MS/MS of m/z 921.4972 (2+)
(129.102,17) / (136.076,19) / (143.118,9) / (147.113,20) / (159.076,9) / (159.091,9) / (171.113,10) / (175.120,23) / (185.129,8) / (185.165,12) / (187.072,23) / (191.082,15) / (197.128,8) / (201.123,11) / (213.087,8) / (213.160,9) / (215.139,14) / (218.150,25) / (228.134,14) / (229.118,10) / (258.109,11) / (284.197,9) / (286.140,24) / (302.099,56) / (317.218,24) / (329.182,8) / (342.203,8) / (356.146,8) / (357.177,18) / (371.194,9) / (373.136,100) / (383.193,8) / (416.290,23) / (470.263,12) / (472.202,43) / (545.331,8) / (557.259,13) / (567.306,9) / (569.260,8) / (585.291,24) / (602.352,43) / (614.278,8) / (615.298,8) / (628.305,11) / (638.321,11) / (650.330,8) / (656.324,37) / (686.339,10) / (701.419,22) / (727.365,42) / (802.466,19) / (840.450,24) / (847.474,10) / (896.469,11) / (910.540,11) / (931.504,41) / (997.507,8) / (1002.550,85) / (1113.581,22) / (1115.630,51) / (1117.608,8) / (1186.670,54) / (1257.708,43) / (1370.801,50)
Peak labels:
y1 +K 147.113
y2 +A 218.150
y3 +V 317.218
y4 +V 416.290
y5 +E 545.331
y6 +G 602.352
y7 +V 701.419
y8 +T 802.466
y9 +E 931.504
y10 +A 1002.550
y11 +L 1115.630
y12 +A 1186.670
y13 +A 1257.708
y14 +L 1370.801
b2 +DA 187.072
b3 +D 302.099
b4 +A 373.136
b5 +V 472.202
b6 +L 585.291
b7 +A 656.324
b8 +A 727.365
b9 +L 840.450
y1-18 129.102
y2-17 201.123
b7-18 638.321
a2 159.076
int AV-28 143.118
int AV 171.113
int LA 185.129
int VL-28 185.165
int VL 213.160
int EV 229.118
int ADA 258.109
int AVL 284.197
int DAV 286.140
int ADAV 357.177
Peptide matches:
1) DADAVLAALAETVGEVVAK (very high)
Formula: C80H136N20O29
Monoisotopic mass: 1840.9782 Da
Bond coverage: 17 of 18
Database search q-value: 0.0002
From protein: DNA-binding protein HU (hup1, A0ABY3Z685)
Protein positions: 20-38

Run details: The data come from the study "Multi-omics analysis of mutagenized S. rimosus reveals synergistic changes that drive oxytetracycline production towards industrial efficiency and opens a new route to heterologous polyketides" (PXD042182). The sample was prepared from Streptomyces rimosus subsp. rimosus. Experimental condition: material: cells. Cleavage enzyme: trypsin. Tandem mass spectra were obtained on Q Exactive HF. Fragment peaks have been charge-reduced to 1+ wherever their charge could be determined.